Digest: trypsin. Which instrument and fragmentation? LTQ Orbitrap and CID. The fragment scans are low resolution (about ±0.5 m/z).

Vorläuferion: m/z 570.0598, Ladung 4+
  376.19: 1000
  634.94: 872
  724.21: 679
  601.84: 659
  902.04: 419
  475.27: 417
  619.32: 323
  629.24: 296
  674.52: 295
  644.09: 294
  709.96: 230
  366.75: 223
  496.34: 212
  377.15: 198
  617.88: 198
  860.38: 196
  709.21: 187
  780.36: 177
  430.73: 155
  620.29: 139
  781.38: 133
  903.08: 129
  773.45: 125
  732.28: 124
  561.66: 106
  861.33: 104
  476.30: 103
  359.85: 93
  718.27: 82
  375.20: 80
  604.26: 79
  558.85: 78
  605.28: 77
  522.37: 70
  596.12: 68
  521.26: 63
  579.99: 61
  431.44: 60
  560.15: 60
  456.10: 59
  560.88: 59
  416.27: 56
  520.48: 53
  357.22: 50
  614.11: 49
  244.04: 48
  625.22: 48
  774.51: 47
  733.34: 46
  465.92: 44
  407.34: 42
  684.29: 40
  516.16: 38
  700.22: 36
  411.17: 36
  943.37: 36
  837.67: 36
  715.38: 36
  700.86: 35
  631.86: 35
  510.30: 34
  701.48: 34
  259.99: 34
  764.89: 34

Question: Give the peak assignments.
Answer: y4^2 (359.85), b4^2 (366.75), y1 (376.19), y1 isotope (377.15), b5^2 (430.73), y2 (475.27), y2 isotope (476.30), b6^2 (496.34), y7^2 (522.37), y8^2 (579.99), y3 (604.26), b8^2 (617.88), b3 (619.32), b3 isotope (620.29), y9^2 (644.09), b9^2 (674.52), y10^2 (709.21), y4 (718.27), b10^2 (724.21), b4 (732.28), b4 isotope (733.34), y11^2 (773.45), b11^2 (780.36), b5 (860.38), b5 isotope (861.33), b13^2 (902.04)

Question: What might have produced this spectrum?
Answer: [TMT6plex]-EEMLQMQDIVLNEVK[TMT6plex] (prob. 0.99)

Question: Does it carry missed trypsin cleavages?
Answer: No missed cleavages.